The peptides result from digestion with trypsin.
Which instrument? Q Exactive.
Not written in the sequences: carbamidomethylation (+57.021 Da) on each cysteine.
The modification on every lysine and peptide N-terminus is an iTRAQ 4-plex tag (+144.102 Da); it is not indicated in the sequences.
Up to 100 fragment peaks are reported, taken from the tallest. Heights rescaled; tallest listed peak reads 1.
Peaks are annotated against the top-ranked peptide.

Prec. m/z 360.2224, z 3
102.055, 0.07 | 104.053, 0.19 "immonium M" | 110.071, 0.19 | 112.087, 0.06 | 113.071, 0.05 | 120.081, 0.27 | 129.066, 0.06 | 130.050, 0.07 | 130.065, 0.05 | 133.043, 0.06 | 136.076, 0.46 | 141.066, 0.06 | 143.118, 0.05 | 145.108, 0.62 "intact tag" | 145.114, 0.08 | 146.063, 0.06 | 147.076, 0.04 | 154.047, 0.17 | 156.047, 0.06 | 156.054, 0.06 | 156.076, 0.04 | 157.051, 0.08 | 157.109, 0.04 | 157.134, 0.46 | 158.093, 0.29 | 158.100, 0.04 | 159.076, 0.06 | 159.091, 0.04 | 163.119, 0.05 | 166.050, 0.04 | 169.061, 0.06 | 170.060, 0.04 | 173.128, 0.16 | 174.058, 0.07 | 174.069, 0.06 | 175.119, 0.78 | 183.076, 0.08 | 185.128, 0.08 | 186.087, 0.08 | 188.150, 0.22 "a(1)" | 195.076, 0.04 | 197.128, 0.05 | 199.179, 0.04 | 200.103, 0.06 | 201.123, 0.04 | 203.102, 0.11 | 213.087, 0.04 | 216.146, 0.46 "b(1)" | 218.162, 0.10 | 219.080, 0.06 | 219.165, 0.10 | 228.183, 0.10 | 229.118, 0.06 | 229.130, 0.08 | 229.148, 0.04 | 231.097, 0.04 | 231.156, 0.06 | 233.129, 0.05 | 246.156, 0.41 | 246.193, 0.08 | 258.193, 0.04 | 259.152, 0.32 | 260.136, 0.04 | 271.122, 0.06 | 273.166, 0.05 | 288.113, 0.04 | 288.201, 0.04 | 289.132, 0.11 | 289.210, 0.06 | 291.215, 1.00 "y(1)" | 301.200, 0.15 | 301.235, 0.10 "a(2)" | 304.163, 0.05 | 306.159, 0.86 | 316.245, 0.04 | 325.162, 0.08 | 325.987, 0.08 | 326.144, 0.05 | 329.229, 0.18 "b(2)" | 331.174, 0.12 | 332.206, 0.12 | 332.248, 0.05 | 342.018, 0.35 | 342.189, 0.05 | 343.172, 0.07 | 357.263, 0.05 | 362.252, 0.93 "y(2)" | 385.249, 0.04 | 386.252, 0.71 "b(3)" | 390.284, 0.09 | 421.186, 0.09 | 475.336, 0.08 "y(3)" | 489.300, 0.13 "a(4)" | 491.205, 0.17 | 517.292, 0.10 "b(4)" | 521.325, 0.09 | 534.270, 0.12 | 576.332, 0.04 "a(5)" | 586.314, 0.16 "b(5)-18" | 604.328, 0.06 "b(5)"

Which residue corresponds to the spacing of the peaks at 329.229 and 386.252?
A gap of 57.023 fits glycine (G), residue mass 57.021.

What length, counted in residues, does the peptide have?
8 amino acid residues.

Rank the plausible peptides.
AIGMSLAK (prob. 0.99)